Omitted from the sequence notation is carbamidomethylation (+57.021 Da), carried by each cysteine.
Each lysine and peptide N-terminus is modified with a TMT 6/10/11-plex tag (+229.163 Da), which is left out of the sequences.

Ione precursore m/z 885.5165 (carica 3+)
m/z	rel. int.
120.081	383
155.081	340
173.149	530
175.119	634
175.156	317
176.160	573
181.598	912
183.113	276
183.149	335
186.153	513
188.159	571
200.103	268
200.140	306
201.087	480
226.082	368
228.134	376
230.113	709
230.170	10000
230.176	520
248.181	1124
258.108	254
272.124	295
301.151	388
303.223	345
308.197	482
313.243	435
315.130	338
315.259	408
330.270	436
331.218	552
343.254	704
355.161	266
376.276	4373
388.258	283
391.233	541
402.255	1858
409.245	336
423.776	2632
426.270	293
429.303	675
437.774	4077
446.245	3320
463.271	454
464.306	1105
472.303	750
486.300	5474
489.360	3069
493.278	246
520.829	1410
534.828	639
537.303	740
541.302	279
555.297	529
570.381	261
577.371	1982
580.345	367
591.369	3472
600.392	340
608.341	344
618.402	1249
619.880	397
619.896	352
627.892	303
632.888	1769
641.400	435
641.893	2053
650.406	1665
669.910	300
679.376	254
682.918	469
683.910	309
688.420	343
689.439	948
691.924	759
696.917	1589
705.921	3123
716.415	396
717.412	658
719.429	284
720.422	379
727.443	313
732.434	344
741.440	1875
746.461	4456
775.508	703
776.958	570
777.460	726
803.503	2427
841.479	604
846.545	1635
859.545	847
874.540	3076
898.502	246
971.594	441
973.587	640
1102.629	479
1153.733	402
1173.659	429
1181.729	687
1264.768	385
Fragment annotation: 376.276 (y1), 489.360 (y2), 618.402 (y3), 689.439 (y4), 746.461 (y5), 859.545 (y6), 973.587 (y7), 1102.629 (y8), 1173.659 (y9), 331.218 (b1), 446.245 (b2), 803.503 (b3), 402.255 (b3²⁺), 874.540 (b4), 437.774 (b4²⁺), 971.594 (b5), 486.300 (b5²⁺), 534.828 (b6²⁺), 1181.729 (b7), 591.369 (b7²⁺), 641.893 (b8²⁺), 705.921 (b9²⁺), 741.440 (b10²⁺), 776.958 (b11²⁺), 841.479 (b12²⁺), 898.502 (b13²⁺), 600.392 (y3-H2O), 1264.768 (b8-H2O), 632.888 (b8-H2O²⁺), 696.917 (b9-H2O²⁺), 732.434 (b10-H2O²⁺), 303.223 (a1), 775.508 (a3), 846.545 (a4), 1153.733 (a7), 200.103 (internal QA), 200.140 (internal NI-CO), 201.087 (internal AE), 228.134 (internal NI), 230.113 (internal TQ), 258.108 (internal GAE), 272.124 (internal AAE), 301.151 (internal TQA), 308.197 (internal PPL), 315.130 (internal AEN), 409.245 (internal PPLT), 429.303 (internal KA), 537.303 (internal PPLTQ), 608.341 (internal PPLTQA), 230.170 (tag ion), 777.460 (b11²⁺ 13C)
Ranked matches:
1. TDKAPPLTQAAENIGAELK: 99%
Molecular formula: C109[13C]12H203N26[15N]3O36; Matched intensity: 73%; Cleavages seen: 18 of 18; Observed mass: 2653.528 Da

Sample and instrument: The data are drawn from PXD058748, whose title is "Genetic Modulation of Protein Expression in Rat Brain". Species: Rattus norvegicus. The sample: material: whole brain. Proteins were digested with trypsin. The peptide ions were fragmented by HCD; the mass spectrometer was Orbitrap Fusion.